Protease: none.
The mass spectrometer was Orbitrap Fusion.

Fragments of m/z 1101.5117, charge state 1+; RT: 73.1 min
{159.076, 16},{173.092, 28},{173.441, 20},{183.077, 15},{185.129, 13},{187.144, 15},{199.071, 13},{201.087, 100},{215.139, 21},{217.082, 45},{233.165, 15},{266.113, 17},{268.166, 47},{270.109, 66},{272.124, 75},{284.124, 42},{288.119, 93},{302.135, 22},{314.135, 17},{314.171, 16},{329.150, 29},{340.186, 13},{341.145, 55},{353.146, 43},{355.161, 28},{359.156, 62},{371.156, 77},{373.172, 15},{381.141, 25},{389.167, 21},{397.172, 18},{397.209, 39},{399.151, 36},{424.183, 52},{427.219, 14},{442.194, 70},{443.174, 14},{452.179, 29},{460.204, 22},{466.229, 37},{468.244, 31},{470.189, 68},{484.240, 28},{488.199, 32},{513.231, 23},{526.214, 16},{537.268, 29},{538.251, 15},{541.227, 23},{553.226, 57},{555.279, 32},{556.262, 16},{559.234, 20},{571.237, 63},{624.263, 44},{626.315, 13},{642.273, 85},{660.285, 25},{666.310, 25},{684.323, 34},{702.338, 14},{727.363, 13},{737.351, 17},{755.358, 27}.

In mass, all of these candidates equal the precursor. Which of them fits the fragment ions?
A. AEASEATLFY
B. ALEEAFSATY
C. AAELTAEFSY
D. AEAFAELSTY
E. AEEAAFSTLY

Answer: A

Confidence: secure
Peak annotations:
- a2, 173.092
- b2, 201.087
- int. EAS-H2O, 270.109
- b3, 272.124
- int. EAT-H2O, 284.124
- int. EAS, 288.119
- int. EAT, 302.135
- y2, 329.150
- b4, 359.156
- int. SEAT, 389.167
- a5, 460.204
- b5-H2O, 470.189
- b5, 488.199
- b6-H2O, 541.227
- b6, 559.234
- b7-H2O, 642.273
- b7, 660.285
- b8-H2O, 755.358